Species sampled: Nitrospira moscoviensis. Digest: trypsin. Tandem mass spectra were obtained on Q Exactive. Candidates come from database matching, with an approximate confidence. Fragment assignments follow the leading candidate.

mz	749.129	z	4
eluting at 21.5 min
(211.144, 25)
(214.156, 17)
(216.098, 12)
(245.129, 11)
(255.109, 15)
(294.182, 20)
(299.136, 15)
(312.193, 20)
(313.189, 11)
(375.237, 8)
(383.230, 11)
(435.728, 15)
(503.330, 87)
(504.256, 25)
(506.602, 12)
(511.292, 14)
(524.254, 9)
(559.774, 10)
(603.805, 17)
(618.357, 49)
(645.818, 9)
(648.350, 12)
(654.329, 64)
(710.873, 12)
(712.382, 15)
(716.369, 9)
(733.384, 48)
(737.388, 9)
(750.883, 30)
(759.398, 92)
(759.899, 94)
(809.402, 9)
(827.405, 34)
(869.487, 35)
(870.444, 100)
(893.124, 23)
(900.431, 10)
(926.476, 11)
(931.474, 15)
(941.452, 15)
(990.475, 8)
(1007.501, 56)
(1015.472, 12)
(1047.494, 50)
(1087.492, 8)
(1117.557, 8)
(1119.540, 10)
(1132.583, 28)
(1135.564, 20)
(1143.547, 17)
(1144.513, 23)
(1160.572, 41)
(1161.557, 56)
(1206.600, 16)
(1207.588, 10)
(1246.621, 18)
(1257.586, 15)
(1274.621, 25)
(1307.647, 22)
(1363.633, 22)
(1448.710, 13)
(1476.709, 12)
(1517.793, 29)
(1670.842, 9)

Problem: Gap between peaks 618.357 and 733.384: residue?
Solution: The gap is 115.027, which matches aspartate (D), residue mass 115.027.

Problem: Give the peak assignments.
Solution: int IP at 211.144, int TN at 216.098, int PF at 245.129, int PIT-H2O at 294.182, b3-H2O at 299.136, int PIT at 312.193, y3 at 375.237, int PITA at 383.230, y7++ at 435.728, y4 at 503.330, y8++ at 504.256, y13+++ at 506.602, int PITAQ at 511.292, y9-NH3++ at 559.774, y10++ at 603.805, y5 at 618.357, y11-NH3++ at 645.818, int PITAQH at 648.350, y11++ at 654.329, y12++ at 710.873, int PFVRPD at 712.382, y6 at 733.384, y13-NH3++ at 750.883, y13++ at 759.398, y13++ isotope at 759.899, y7 at 870.444, y23+++ at 893.124, y8-NH3 at 990.475, y8 at 1007.501, y9-H2O at 1117.557, y9 at 1135.564, b10 at 1143.547, y10 at 1206.600, y11 at 1307.647, b12 at 1363.633, b13 at 1476.709, y13 at 1517.793

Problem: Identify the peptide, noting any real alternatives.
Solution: TTNPFVRPDDYGIPITAQHHDDKTVR (firm, 99%)